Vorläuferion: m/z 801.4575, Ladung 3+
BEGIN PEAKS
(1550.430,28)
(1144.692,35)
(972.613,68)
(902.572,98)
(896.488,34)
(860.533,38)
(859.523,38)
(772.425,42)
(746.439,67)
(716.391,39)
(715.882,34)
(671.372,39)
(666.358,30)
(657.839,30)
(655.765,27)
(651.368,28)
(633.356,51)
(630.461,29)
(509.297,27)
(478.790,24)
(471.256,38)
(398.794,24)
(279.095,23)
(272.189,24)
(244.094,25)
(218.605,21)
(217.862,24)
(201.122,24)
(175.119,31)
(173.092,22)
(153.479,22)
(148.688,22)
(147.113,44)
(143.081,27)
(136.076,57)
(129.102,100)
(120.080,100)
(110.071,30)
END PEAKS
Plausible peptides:
  KGGDISLKAFANEVLLIVNTATK (good, 90%)
PTMs: none; Formula: C108H184N28O33; Theoretical neutral mass: 2401.3581 Da; Backbone bonds with an ion: 7 of 22; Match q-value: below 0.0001
Fragment matches:
- 147.113: y1
- 633.356: y6
- 746.439: y7
- 859.523: y8
- 972.613: y9
- 471.256: b5
- 671.372: b7
- 715.882: b14++
- 772.425: b15++
- 129.102: y1-H2O
- 657.839: b13-NH3++
- 173.092: TA internal
- 201.122: IS internal
- 244.094: NE internal
- 120.080: imm. F
- 860.533: y8 M+1

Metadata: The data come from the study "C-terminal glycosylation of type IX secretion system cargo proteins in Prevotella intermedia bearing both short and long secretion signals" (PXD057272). Species of origin: Prevotella intermedia ATCC 25611 = DSM 20706. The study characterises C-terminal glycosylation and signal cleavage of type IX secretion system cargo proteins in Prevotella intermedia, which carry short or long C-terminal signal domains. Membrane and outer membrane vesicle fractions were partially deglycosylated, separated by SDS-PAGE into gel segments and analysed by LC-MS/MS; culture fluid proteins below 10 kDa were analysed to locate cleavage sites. Experimental condition: strain: ATCC 25611; medium: brain-heart infusion and tryptic soy broth with hemin, vitamin K and cysteine; time: 24 h growth. Digest: trypsin. Measurements were performed with Orbitrap Fusion Lumos as the instrument.